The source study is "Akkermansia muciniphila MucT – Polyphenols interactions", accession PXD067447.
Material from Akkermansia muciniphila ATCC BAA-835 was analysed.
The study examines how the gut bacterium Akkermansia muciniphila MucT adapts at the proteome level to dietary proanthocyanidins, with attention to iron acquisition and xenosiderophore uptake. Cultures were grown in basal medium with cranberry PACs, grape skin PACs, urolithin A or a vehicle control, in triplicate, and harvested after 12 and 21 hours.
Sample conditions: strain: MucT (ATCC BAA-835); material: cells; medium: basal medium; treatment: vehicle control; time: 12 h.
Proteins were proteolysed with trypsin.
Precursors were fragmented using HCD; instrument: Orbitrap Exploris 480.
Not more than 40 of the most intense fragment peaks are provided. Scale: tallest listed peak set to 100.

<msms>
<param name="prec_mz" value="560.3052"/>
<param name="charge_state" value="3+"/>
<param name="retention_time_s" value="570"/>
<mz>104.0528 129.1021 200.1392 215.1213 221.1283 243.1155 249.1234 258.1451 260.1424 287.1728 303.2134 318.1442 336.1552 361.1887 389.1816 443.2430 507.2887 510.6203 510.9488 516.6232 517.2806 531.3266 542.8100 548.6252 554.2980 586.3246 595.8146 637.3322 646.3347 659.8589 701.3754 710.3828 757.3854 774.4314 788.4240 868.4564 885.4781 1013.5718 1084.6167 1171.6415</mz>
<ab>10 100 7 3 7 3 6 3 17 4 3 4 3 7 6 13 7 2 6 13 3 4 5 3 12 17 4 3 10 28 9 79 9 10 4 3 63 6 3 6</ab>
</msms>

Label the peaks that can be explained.
303.2134 -> y2 +RK, 531.3266 -> y4 +VE, 788.4240 -> y6 +QE, 885.4781 -> y7 +P, 443.2430 -> y7²⁺, 1013.5718 -> y8 +K, 507.2887 -> y8²⁺, 1084.6167 -> y9 +A, 542.8100 -> y9²⁺, 1171.6415 -> y10 +S, 586.3246 -> y10²⁺, 659.8589 -> y11²⁺ +F, 710.3828 -> y12²⁺ +T, 774.4314 -> y13²⁺ +K, 516.6232 -> y13³⁺, 260.1424 -> b2 +MK, 361.1887 -> b3 +T, 129.1021 -> y1-H2O, 868.4564 -> y7-NH3, 701.3754 -> y12-H2O²⁺, 243.1155 -> b2-NH3, 554.2980 -> parent-H2O³⁺, 200.1392 -> internal-AK, 221.1283 -> internal-TF-CO, 249.1234 -> internal-TF, 287.1728 -> internal-SAK, 318.1442 -> internal-TFS-H2O, 336.1552 -> internal-TFS, 104.0528 -> Imm-M

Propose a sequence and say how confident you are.
* MKTFSAKPQEVERK - 0.99